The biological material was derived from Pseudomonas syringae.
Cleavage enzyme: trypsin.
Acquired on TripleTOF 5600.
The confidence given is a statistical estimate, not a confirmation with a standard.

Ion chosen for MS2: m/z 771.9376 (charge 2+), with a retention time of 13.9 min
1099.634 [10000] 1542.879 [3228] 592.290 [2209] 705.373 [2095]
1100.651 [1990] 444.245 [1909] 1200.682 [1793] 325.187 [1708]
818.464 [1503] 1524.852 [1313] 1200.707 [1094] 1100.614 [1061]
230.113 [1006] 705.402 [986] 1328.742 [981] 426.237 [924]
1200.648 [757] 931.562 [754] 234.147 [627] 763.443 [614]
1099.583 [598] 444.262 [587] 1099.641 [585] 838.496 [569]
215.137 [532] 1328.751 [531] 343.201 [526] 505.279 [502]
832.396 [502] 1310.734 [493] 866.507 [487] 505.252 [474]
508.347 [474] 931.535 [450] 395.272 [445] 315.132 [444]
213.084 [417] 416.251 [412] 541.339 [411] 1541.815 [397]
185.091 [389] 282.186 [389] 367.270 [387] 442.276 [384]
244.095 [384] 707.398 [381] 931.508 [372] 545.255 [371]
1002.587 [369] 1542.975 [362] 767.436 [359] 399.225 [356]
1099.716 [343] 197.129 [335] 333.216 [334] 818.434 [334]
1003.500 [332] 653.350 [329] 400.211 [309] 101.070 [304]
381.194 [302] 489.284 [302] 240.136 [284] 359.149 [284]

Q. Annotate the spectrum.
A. Q immonium 101.07; b2-H2O 197.13; b2 215.14; internal TQ 230.11; y2 234.15; b3-H2O 325.19; y3 333.22; b3 343.20; a4 416.25; b4-H2O 426.24; b4 444.25; y5 505.25; internal PALLL 508.35; y6 592.29; y7 705.37; b7-H2O 707.40; y8 818.46; b8 838.50; y9 931.54; y10 1002.59; y11 1099.63; y12 1200.68; y13-H2O 1310.73; y13 1328.74; precursor 1542.88

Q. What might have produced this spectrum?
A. LTQTPALLLSGDVSK
How sure: 0.99

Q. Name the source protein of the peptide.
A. Outer-membrane lipoprotein carrier protein (lolA, Q9Z3U0), residues 108 to 122.

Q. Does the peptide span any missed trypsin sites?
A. No, none.